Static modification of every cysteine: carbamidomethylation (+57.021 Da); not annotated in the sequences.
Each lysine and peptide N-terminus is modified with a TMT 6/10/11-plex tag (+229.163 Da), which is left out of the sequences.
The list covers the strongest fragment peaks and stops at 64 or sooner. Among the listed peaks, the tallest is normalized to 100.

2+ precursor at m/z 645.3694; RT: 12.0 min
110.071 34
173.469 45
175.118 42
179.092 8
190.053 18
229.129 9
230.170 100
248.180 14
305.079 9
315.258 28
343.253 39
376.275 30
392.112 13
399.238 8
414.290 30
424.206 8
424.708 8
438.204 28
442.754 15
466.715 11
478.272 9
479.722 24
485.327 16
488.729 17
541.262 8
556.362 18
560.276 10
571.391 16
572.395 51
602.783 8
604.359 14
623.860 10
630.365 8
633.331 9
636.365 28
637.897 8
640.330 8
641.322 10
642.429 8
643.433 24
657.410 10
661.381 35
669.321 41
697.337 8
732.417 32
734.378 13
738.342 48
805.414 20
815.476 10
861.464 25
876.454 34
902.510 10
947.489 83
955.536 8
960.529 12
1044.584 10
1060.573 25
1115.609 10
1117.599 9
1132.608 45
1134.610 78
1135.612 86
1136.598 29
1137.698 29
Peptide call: IAAATSASAAAR, very strong
Formula: C51[13C]4H97N16[15N]O18 | Theoretical neutral mass: 1288.7302 Da | Precursor error: -4.6 ppm | Share of listed intensity explained: 34% | Protein match: SPX domain-containing protein (CTHT_0008280, G0S006) | Taxon: Chaetomium thermophilum
Fragment matches:
cleaved tag: 230.170
y11: 947.489
y1: 175.118
b1: 343.253
y10: 876.454
b2: 414.290
precursor-18^2+: 636.365
a1: 315.258
y9: 805.414
b4: 556.362
b3: 485.327
y8: 734.378
b5: 657.410
b10: 1044.584
b7: 815.476
b8: 902.510
y2-17: 229.129
y7: 633.331
b9-18: 955.536

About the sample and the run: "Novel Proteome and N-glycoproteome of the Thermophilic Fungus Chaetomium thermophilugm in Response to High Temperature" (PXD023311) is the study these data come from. The biological source of the sample is Thermochaetoides thermophila. Sample details: strain: CGMCC 3.17990; material: mycelium; medium: CCM medium; time: 3 days growth; temperature: 30, 50 and 55 °C mixed in one TMT set; fraction: 3. Digestion: trypsin. Acquisition details: instrument Q Exactive Plus, fragmentation HCD.